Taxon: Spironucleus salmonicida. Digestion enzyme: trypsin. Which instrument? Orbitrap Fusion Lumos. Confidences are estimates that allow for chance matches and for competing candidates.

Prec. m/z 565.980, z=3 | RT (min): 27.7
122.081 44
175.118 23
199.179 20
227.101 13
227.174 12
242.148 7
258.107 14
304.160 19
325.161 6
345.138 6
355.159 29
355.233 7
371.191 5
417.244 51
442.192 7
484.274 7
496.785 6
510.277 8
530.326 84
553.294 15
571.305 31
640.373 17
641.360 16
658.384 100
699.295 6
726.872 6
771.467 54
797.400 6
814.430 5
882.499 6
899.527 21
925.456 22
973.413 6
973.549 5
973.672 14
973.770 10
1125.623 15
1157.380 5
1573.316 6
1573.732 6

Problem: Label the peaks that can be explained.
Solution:
175.12	y1
199.18	a2
227.10	int PE
227.17	b2
242.15	int LQ
258.11	int QE
304.16	y2
345.14	int QES
355.16	int PEQ
355.23	b3
371.19	int LQE
417.24	y3
442.19	int QESP
484.27	b4
530.33	y4
553.29	b5-H2O
571.31	b5
640.37	y5-H2O
641.36	y5-NH3
658.38	y5
726.87	y12-NH3 2+
771.47	y6
797.40	b7
882.50	y7-NH3
899.53	y7
925.46	b8
1125.62	y9

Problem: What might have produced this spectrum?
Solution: LLQESPEQLQIIER
Estimated confidence: confident

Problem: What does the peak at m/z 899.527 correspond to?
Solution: m/z 899.527: y7, the last 7 residues (QLQIIER), charge 1+.

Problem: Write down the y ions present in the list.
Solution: y1, y2, y3, y4, y5, y6, y7 and y9.